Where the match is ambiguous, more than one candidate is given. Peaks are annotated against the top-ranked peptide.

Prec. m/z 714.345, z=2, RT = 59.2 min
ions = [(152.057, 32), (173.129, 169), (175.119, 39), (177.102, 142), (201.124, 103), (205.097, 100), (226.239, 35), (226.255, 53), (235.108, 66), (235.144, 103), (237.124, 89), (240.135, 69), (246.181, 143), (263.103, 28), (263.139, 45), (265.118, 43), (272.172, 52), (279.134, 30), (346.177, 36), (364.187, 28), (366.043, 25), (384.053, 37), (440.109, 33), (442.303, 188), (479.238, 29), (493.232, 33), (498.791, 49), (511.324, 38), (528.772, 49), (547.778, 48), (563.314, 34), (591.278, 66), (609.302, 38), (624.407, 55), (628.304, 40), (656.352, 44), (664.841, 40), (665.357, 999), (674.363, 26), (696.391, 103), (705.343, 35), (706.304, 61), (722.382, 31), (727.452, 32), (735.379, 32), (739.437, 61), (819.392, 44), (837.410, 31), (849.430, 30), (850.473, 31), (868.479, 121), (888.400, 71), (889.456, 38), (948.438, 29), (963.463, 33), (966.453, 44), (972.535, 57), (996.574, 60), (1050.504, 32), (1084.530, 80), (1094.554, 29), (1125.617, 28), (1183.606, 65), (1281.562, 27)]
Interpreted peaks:
* 246.181 = y2
* 442.303 = y4
* 609.302 = y5
* 722.382 = y6
* 837.410 = y7
* 966.453 = y8
* 1094.554 = y9
* 547.778 = y9++
* 205.097 = b2
* 591.278 = b5
* 706.304 = b6
* 819.392 = b7
* 511.324 = y5-H3PO4
* 624.407 = y6-H3PO4
* 739.437 = y7-H3PO4
* 868.479 = y8-H3PO4
* 948.438 = y8-H2O
* 996.574 = y9-H3PO4
* 498.791 = y9-H3PO4++
* 1125.617 = y10-H3PO4
* 563.314 = y10-H3PO4++
* 493.232 = b9-H3PO4++
* 1084.530 = b10-H3PO4
* 1183.606 = b11-H3PO4
* 177.102 = a2
* 665.357 = parent-H3PO4++
* 705.343 = parent-H2O++
Sequence: GFEKEDLS[Phospho]PVVK
P(correct): 0.99
PTMs: phosphorylation on S8
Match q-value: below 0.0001
Residues the ladder does not order: G1-F2, P9-V10, V11-K12

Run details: The sample is from Arabidopsis thaliana. Recorded for this sample: strain: Col-0; genotype: wild type; material: shoot; treatment: abscisic acid (ABA); dose: 50 µM; time: 90 min; extract: phosphopeptide enrichment (HAMMOC). The proteins were cleaved with trypsin. Note that the data were acquired on Q Exactive with HCD fragmentation.